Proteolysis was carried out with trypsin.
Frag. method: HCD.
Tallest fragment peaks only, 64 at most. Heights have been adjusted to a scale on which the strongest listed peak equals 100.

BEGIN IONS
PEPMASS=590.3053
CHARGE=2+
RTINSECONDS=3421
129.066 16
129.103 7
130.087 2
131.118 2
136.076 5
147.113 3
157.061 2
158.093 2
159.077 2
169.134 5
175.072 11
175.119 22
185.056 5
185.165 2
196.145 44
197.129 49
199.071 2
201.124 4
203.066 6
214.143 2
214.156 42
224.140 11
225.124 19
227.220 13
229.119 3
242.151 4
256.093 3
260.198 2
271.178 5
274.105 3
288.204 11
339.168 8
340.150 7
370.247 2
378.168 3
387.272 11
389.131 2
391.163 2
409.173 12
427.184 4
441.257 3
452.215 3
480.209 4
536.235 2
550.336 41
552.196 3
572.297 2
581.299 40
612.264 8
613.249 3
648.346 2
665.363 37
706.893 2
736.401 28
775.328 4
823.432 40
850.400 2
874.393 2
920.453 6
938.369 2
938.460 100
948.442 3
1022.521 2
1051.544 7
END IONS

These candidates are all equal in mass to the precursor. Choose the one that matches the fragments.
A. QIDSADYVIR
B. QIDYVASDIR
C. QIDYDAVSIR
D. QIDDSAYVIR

A, i.e. QIDSADYVIR. The counts of b and y ions that match are 10 for A, 6 for B, 6 for C and 8 for D.

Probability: 99%
Annotation:
imm(Y)	136.076
y1-17	158.093
internal SA	159.077
internal DS-28	175.072
y1	175.119
internal DS-18	185.056
internal ID-28	201.124
internal DS	203.066
a2	214.156
b2-18	224.140
b2-17	225.124
internal ID	229.119
b2	242.151
internal DSA-18	256.093
y2-17	271.178
internal DSA	274.105
y2	288.204
b3-18	339.168
b3-17	340.150
y3-17	370.247
internal DYV	378.168
y3	387.272
internal DSAD	389.131
b4-17	427.184
y4	550.336
p-18^2	581.299
b6-18	612.264
b6-17	613.249
y5	665.363
y6	736.401
b7-18	775.328
y7	823.432
b8-18	874.393
y8-18	920.453
y8	938.460
y9	1051.544